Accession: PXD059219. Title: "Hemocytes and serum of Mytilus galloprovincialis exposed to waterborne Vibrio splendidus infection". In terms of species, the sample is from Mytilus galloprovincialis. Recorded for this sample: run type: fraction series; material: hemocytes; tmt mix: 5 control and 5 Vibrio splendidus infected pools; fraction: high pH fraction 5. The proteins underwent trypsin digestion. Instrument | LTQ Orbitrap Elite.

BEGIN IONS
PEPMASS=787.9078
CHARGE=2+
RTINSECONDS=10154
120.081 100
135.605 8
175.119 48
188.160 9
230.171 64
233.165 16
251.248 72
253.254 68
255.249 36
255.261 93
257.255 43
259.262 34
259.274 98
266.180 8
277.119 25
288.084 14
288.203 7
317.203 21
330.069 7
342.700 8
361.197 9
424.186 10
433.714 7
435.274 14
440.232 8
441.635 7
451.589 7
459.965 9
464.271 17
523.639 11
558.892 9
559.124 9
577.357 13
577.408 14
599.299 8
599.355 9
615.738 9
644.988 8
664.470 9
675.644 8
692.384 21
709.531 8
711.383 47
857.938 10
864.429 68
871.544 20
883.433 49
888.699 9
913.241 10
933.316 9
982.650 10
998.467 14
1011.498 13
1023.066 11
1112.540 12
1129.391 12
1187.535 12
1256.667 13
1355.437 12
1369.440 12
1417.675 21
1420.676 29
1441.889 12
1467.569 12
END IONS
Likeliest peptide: (tmt)-SFIDGDFEFLR - 0.99
Mods: a TMT 6/10/11-plex tag on the N-terminus
Formula: C71[13C]4H108N15[15N]O21
Theoretical neutral mass: 1573.7979 Da
Matched intensity: 37%
Bond coverage: 9 of 10
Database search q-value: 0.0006
From protein: non-specific serine/threonine protein kinase (MGAL_10B033857, A0A8B6EM96)
Location: 433-443
Organism: Mytilus galloprovincialis
Neutral mass: 1573.801 Da
What each peak is: 175.119 -> y_1 | 288.203 -> y_2 | 435.274 -> y_3 | 711.383 -> y_5 | 883.433 -> y_7 | 998.467 -> y_8 | 317.203 -> b_1 | 464.271 -> b_2 | 577.357 -> b_3 | 692.384 -> b_4 | 864.429 -> b_6 | 1011.498 -> b_7 | 288.084 -> internal DGD | 424.186 -> internal FEF | 120.081 -> Imm-F | 230.171 -> whole tag